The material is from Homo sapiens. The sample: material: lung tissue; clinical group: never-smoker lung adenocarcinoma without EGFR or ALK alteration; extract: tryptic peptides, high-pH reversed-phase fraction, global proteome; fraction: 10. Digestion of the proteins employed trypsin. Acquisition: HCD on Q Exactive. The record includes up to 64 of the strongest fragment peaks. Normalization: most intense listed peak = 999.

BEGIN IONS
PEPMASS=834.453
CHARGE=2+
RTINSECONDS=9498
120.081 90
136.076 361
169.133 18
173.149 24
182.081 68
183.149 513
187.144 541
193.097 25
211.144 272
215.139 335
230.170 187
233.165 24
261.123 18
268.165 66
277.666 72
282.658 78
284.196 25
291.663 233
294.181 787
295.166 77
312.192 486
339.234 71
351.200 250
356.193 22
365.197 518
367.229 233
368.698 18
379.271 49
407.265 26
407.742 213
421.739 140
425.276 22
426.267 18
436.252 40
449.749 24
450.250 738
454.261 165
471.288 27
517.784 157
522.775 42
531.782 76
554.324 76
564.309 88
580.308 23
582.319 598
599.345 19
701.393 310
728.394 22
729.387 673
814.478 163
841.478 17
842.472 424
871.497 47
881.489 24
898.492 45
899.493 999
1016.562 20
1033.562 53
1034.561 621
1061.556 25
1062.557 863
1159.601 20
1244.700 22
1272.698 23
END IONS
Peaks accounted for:
120.081 → imm(F)
136.076 → imm(Y)
182.081 → y1
183.149 → internal-PI-CO
187.144 → internal-IT-CO
211.144 → internal-PI
215.139 → internal-IT
230.170 → cleaved tag
261.123 → internal-YP
294.181 → internal-PIT-H2O
295.166 → y2
312.192 → internal-PIT
339.234 → a1
367.229 → b1
425.276 → internal-PITL
426.267 → a2
436.252 → b2-H2O
450.250 → b6^2+
454.261 → b2
522.775 → b7-H2O^2+
531.782 → b7^2+
554.324 → a3
564.309 → b3-H2O
580.308 → b8^2+
582.319 → b3
701.393 → a4
729.387 → b4
814.478 → a5
842.472 → b5
871.497 → a6
881.489 → b6-H2O
899.493 → b6
1034.561 → a7
1062.557 → b7
1159.601 → b8
1244.700 → a9
1272.698 → b9
Proposed peptides: {"(tmt)-HSQFIGYPITLY": "50%", "(tmt)-HSQFLGYPITLY": "50%"}
The I/L forms fit the peaks equally well.
Neutral mass: 1666.891 Da